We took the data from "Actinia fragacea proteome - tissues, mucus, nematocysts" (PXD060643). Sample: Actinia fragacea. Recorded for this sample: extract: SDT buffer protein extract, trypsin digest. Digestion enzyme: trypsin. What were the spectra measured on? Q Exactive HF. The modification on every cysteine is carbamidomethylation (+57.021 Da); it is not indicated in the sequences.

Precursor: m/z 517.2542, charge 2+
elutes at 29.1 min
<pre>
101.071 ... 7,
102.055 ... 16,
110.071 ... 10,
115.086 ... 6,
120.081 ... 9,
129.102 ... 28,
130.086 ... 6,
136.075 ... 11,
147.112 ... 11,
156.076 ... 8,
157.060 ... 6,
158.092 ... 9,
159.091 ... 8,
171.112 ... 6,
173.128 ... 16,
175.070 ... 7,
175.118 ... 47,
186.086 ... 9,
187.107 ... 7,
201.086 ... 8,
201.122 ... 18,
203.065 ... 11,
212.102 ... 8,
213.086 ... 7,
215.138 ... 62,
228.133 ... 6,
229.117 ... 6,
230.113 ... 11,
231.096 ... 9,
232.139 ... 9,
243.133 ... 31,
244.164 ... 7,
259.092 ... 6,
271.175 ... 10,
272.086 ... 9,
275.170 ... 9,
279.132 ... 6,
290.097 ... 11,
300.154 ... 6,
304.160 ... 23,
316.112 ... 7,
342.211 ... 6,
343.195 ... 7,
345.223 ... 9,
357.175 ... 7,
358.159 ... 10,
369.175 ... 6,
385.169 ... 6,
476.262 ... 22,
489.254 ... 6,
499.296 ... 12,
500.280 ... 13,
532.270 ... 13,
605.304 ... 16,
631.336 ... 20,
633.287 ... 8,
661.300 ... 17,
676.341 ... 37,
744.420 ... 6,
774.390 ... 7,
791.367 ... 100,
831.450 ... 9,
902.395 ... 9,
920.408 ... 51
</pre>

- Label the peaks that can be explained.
  y1 +R 175.118, y2 +G 232.139, y3 +L 345.223, y4 +M 476.262, y5 +E 605.304, y6 +A 676.341, y7 +D 791.367, y8 +E 920.408, b2 +IE 243.133, b3 +D 358.159, y1-NH3 158.092, y8-H2O 902.395, a2 215.138, int LG 171.112, int AE 201.086, int EDA 316.112, imm E 102.055

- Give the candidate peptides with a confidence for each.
  - IEDAEMLGR	99%

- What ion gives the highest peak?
  Peak m/z 791.367 -> y7: the last 7 residues (DAEMLGR), charge 1+.

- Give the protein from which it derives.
  Carboxypeptidase Q (LOC116289924, A0A6P8H8F7, Actinia tenebrosa), residues 241 to 249.

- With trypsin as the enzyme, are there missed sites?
  Zero.

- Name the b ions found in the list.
  b2 and b3.